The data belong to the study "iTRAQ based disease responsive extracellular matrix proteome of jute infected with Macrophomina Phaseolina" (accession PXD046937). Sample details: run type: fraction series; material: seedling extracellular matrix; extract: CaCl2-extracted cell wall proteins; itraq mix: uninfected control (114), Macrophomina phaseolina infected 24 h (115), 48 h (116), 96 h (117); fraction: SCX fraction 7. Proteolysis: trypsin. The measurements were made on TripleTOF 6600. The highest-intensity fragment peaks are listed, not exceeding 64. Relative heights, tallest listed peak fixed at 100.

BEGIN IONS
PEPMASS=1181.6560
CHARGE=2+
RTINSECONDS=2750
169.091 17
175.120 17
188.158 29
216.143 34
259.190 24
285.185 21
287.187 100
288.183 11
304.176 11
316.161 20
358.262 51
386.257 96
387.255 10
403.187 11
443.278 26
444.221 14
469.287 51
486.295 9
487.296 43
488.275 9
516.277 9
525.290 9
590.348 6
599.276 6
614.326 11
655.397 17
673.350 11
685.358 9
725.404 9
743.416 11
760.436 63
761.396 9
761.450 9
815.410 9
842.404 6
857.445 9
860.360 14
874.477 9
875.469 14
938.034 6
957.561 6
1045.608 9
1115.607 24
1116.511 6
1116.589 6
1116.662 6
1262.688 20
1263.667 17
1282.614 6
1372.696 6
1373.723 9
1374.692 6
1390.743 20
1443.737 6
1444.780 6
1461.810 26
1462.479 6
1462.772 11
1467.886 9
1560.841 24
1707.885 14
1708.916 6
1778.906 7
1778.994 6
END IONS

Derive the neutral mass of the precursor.
2361.297 Da, calculated as (m/z − 1.00728) × 2.

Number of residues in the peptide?
The peptide has 23 residues.

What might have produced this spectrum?
#1 (+144.10)-AAVTPAFVAQFAGLNGLGLSSAR [high]

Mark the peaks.
175.12 (y1), 188.16 (a1), 216.14 (b1), 259.19 (a2), 287.19 (b2), 316.16 (y3-NH3), 358.26 (a3), 386.26 (b3), 387.26 (b3 isotope), 403.19 (y4-NH3), 469.29 (b4-H2O), 487.30 (b4), 516.28 (y5-NH3), 590.35 (y6), 614.33 (internal PAFVAQ), 655.40 (b6), 743.42 (y8-NH3), 760.44 (y8), 761.45 (y8 isotope), 857.45 (y9-NH3), 874.48 (y9), 1115.61 (y12), 1262.69 (y13), 1372.70 (y14-H2O), 1373.72 (y14-NH3), 1390.74 (y14), 1443.74 (y15-H2O), 1444.78 (y15-NH3), 1461.81 (y15), 1560.84 (y16), 1707.89 (y17), 1708.92 (y17 isotope), 1778.99 (y18)

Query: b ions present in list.
b1, b2, b3, b4 and b6.